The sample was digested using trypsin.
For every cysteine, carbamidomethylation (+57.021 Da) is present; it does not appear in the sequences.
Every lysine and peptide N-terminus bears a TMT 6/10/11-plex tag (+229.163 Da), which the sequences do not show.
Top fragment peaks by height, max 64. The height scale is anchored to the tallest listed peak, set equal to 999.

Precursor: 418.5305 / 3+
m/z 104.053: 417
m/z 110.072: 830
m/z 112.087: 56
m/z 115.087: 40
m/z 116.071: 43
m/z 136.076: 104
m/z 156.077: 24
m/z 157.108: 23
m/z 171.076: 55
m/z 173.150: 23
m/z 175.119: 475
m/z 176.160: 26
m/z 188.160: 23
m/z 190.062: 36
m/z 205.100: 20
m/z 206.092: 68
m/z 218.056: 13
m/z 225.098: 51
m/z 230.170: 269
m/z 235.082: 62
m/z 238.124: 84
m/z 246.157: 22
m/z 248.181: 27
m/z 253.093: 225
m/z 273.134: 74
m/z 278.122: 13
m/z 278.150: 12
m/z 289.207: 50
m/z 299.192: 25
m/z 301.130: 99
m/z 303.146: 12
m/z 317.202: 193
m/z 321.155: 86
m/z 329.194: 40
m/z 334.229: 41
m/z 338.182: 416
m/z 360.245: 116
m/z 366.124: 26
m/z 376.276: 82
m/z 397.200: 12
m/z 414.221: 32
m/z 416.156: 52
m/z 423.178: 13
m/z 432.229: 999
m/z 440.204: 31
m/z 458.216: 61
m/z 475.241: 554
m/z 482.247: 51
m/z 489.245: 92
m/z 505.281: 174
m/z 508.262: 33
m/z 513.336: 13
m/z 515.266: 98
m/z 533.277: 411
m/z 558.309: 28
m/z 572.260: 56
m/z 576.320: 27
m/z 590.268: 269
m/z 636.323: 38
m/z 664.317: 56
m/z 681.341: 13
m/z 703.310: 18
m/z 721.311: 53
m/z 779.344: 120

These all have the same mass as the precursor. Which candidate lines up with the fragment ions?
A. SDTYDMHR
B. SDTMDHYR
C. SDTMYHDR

B

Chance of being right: 99%
Peak labels: 104.05: imm(M); 110.07: imm(H); 112.09: imm(R-17); 136.08: imm(Y); 157.11: y1-18; 175.12: y1; 225.10: int DH-28; 230.17: tag ion; 238.12: y3^2; 253.09: int DH; 273.13: int HY-28; 289.21: a1; 301.13: int HY; 317.20: b1; 321.16: y2-17; 338.18: y2; 414.22: b2-18; 416.16: int DHY; 432.23: b2; 458.22: y3-17; 475.24: y3; 505.28: a3; 515.27: b3-18; 533.28: b3; 572.26: y4-18; 590.27: y4; 636.32: a4; 664.32: b4; 721.31: y5; 779.34: b5